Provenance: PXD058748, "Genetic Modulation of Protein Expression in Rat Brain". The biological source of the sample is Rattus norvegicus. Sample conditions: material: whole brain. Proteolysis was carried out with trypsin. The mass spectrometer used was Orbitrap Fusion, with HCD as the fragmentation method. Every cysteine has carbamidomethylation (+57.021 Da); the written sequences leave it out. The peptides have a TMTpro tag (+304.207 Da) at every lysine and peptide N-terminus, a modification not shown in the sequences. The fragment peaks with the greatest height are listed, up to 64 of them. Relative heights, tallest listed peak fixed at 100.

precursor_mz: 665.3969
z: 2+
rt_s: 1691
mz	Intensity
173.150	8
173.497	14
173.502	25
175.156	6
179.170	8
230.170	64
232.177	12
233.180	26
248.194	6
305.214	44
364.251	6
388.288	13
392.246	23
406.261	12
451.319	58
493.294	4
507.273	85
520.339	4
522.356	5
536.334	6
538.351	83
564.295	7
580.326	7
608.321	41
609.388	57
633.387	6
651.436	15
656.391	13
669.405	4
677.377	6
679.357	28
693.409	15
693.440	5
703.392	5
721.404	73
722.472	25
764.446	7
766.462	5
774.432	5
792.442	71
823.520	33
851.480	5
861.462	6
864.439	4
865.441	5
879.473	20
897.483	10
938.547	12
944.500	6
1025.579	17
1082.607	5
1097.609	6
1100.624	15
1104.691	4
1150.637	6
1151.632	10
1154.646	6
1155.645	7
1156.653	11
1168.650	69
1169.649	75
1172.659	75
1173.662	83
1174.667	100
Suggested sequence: SDTLASK [99%]
Mods: only the fixed ones; Formula: C45[13C]14H102N10[15N]4O19; Monoisotopic mass: 1328.7797 Da; Mass error: -0.3 ppm; Explained intensity: 47%; Backbone bonds with an ion: 6 of 6; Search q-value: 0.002; Organism: Rattus norvegicus
Peak assignments: 451.319 y1, 538.351 y2, 609.388 y3, 722.472 y4, 823.520 y5, 938.547 y6, 392.246 b1, 507.273 b2, 608.321 b3, 721.404 b4, 792.442 b5, 879.473 b6, 520.339 y2-H2O, 703.392 b4-H2O, 774.432 b5-H2O, 861.462 b6-H2O, 364.251 a1, 580.326 a3, 693.409 a4, 764.446 a5, 851.480 a6, 656.391 prec-H2O++, 305.214 tag ion